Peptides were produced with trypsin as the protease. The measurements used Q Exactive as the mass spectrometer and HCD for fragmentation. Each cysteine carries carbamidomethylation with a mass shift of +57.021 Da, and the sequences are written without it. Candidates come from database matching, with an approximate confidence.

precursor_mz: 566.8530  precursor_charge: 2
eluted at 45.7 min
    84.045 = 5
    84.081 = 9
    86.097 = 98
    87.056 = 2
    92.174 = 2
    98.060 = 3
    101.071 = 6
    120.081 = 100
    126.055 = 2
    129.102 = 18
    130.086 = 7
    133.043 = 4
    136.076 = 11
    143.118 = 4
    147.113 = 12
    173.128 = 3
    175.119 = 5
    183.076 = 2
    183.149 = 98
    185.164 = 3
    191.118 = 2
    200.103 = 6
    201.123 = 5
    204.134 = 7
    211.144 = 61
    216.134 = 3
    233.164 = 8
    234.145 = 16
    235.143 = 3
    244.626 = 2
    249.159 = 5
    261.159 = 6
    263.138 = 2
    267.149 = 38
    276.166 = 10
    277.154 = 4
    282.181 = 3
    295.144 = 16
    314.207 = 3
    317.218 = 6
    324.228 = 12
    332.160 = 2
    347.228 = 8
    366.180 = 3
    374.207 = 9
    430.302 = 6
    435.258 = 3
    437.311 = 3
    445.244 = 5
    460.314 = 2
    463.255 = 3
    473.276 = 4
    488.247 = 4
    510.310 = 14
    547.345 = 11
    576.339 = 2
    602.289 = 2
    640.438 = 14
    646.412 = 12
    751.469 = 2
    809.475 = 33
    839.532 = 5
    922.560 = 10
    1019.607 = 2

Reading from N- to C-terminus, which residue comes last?
That is lysine (K).

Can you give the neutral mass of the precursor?
A neutral mass of 1131.691 Da follows from (m/z − 1.00728) × 2.

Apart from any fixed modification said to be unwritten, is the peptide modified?
No, none to report.

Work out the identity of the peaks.
147.113 y1 +K
234.145 y2 +S
347.228 y3 +L
460.314 y4 +L
547.345 y5 +S
646.412 y6 +V
809.475 y7 +Y
922.560 y8 +I
1019.607 y9 +P
510.310 y9(2+)
211.144 b2 +LP
324.228 b3 +I
129.102 y1-18
130.086 y1-17
216.134 y2-18
183.149 a2
173.128 int. SL-28
201.123 int. SL
235.143 int. YV-28
249.159 int. IY-28
263.138 int. YV
277.154 int. IY
314.207 int. SLL
374.207 int. PIY
463.255 int. IYVS
473.276 int. PIYV
84.081 imm(K-17)
86.097 imm(L/I)
136.076 imm(Y)

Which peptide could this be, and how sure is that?
* LPIYVSLLSK: 99%
Probable second peptide in the scan: FFAQPILLGK (2+), giving y2 204.134, b2 295.144, y3 317.218, b3 366.180, y4 430.302, y6 640.438, y8 839.532